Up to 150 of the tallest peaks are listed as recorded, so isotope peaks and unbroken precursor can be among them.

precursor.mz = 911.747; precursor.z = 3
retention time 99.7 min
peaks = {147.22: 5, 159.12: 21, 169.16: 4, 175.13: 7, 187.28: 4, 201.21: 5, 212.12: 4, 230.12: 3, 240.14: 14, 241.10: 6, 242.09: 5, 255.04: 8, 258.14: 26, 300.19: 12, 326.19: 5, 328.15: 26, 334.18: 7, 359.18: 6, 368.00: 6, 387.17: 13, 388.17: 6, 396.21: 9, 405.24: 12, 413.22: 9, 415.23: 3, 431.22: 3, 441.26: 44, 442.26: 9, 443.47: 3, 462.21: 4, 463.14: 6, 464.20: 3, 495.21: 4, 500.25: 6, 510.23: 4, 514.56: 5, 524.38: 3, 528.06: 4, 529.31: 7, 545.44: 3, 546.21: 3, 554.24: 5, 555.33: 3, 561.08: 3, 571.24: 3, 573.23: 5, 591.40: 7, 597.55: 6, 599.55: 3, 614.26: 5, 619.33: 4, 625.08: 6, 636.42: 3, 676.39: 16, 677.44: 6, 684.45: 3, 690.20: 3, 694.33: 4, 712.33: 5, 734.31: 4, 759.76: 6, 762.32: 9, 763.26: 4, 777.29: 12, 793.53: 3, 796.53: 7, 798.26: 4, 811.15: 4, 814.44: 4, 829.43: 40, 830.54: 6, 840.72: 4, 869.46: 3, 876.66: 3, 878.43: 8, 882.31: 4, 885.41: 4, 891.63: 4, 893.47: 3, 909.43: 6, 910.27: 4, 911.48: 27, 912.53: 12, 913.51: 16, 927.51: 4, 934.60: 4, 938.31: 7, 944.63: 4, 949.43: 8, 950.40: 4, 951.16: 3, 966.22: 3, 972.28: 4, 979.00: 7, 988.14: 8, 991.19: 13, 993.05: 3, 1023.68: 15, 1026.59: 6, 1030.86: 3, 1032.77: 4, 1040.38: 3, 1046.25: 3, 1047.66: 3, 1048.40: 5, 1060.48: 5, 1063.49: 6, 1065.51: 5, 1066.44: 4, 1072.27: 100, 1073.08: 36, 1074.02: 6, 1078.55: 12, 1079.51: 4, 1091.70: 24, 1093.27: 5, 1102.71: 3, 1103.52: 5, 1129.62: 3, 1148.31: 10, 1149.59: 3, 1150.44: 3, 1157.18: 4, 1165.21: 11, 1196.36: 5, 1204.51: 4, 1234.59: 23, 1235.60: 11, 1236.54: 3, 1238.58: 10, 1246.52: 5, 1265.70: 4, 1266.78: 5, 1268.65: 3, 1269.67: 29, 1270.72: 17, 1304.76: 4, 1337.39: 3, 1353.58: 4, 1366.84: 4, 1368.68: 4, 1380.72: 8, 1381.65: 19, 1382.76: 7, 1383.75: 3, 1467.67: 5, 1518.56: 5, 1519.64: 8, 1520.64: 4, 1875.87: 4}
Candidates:
- EQFWPAVC[Nethylmaleimide]EHFGVEATGEESSIR [firm]
Mods: N-ethylmaleimide on C8; Elemental formula: C121H173N31O40S; Monoisotopic mass: 2732.2177 Da; Cleavages seen: 13 of 22; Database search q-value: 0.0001; From protein: NADPH--cytochrome P450 reductase (POR, P16435); Location: 221-243; Species: Homo sapiens; Order not shown by the fragments: E1-Q2, W4-P5, C8-H10, G12-V13, G17-E19, S20-I22
Assigned peaks:
y1	175.13
y4	462.21
y7	777.29
y8	878.43
y9	949.43
y10	1078.55
y12	1234.59
y13	1381.65
y16	1875.87
y17 2+	988.14
y18 2+	1023.68
y20 2+	1165.21
y21 2+	1238.58
b2	258.14
b3	405.24
y10-H2O	1060.48
b2-H2O	240.14
b3-H2O	387.17
a2	230.12
y19 2+ or b18 2+	1072.27
imm W	159.12
y9 iso1	950.40
y10 iso1	1079.51
y12 iso1	1235.60
y13 iso1	1382.76

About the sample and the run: Organisms in this study: Homo sapiens and Mus musculus. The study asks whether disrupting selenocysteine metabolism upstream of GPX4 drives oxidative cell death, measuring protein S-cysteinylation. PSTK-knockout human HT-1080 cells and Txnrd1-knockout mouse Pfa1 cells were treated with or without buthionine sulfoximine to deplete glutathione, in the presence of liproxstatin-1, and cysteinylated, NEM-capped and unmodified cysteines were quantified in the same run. Sample conditions: extract: in-gel tryptic digest. Proteins were digested with trypsin. Measured on Orbitrap Fusion Lumos (HCD). Fragment masses are of low resolution, good to about 0.5 m/z.